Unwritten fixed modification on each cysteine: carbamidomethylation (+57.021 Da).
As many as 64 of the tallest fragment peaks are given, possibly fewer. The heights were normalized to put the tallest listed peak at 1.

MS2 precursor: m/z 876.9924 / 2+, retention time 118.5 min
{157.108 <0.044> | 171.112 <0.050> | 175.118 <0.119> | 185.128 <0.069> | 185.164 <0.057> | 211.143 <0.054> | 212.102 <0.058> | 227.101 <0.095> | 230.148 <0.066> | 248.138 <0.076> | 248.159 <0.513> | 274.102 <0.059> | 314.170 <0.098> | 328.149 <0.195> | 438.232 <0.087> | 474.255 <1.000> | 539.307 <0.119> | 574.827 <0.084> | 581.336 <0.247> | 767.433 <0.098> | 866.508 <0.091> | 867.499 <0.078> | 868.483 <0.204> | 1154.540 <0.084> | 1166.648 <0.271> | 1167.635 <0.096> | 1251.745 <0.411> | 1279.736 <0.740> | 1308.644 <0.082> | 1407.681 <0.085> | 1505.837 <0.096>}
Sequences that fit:
1. RPVIDSVVQTALPETK (90%)
Modified residues: none; Molecular formula: C77H133N21O25; Calculated mass: 1751.9781 Da; Matched intensity: 80%; Bond coverage: 6 of 15; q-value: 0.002
Interpreted peaks:
185.128	internal AL
211.143	internal LP
227.101	internal PE
230.148	y2-H2O
248.159	y2
328.149	internal PET
474.255	y4
539.307	b10-H2O²⁺
574.827	b11-H2O²⁺
581.336	b5
767.433	b7
866.508	b8
868.483	parent-NH3²⁺
1166.648	b11
1251.745	a12
1279.736	b12
1505.837	b14

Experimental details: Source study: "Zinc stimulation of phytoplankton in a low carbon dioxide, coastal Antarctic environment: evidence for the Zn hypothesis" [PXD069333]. enzyme=trypsin. What were the spectra measured on? Orbitrap Fusion.